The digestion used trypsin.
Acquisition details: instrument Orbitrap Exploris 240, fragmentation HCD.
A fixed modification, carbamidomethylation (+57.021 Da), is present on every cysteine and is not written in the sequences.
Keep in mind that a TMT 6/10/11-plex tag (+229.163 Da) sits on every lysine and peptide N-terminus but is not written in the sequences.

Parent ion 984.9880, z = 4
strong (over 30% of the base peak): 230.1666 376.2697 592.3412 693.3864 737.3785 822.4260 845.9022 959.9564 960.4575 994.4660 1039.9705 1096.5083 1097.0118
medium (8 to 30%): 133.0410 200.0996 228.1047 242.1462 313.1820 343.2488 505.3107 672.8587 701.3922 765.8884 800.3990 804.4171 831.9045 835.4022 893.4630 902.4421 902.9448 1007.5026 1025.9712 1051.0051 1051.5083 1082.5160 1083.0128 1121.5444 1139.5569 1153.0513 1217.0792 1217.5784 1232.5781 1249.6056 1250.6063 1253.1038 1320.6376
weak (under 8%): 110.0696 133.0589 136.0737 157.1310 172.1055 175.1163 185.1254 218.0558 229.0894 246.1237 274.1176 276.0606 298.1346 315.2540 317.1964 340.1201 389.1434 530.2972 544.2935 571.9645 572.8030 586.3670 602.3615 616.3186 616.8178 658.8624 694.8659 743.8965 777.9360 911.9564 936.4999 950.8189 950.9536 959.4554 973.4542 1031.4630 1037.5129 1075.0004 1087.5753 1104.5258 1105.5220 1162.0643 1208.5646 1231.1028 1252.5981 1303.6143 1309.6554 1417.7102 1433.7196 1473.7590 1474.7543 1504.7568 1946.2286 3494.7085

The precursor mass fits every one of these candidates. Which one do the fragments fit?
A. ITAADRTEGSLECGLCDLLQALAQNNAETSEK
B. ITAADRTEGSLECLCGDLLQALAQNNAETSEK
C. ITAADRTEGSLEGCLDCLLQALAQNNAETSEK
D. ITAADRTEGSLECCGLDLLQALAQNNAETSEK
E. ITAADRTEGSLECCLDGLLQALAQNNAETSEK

Best fit: C

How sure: almost certain, 99%
Explained peaks: 960.4575 (b16(2+) isotope) | 959.9564 (b16(2+)) | 1097.0118 (b18(2+) isotope) | 1039.9705 (b17(2+)) | 693.3864 (y4) | 845.9022 (b14(2+)) | 737.3785 (b12(2+)) | 822.4260 (y5) | 1096.5083 (b18(2+)) | 592.3412 (y3) | 376.2697 (y1) | 230.1666 (tag ion) | 765.8884 (b13(2+)) | 893.4630 (y6) | 1121.5444 (y8) | 1217.5784 (b20(2+) isotope) | 1153.0513 (b19(2+)) | 672.8587 (b11(2+)) | 902.9448 (b15(2+) isotope) | 505.3107 (y2) | 1320.6376 (y10) | 701.3922 (b5) | 1007.5026 (y7) | 133.0410 (imm C(cam)) | 902.4421 (b15(2+)) | 1217.0792 (b20(2+)) | 200.0996 (int(QA)) | 1253.1038 (b21(2+) isotope) | 1250.6063 (y9 isotope) | 1232.5781 (y9-NH3) | 804.4171 (y5-H2O) | 1249.6056 (y9) | 313.1820 (int(LQA)) | 242.1462 (int(LQ)) | 343.2488 (b1) | 1105.5220 (y8-NH3 isotope) | 544.2935 (b8(2+)) | 1104.5258 (y8-NH3) | 950.9536 (b16-H2O(2+)) | 1252.5981 (b21(2+)) | 1433.7196 (y11) | 246.1237 (int(CL-CO)) | 274.1176 (int(CL)) | 1303.6143 (y10-NH3) | 315.2540 (a1) | 1208.5646 (b20-NH3(2+)) | 1031.4630 (b17-NH3(2+)) | 586.3670 (b4) | 1474.7543 (b12 isotope) | 276.0606 (int(DC)) | 229.0894 (int(NN)) | 572.8030 (b9(2+)) | 616.8178 (b10(2+) isotope) | 1087.5753 (b8) | 157.1310 (int(AL-CO)) | 616.3186 (b10(2+)) | 1504.7568 (y12) | 185.1254 (int(AL)) | 1473.7590 (b12) | 218.0558 (int(GC)) | 389.1434 (int(CLD)) | 172.1055 (int(QA-CO))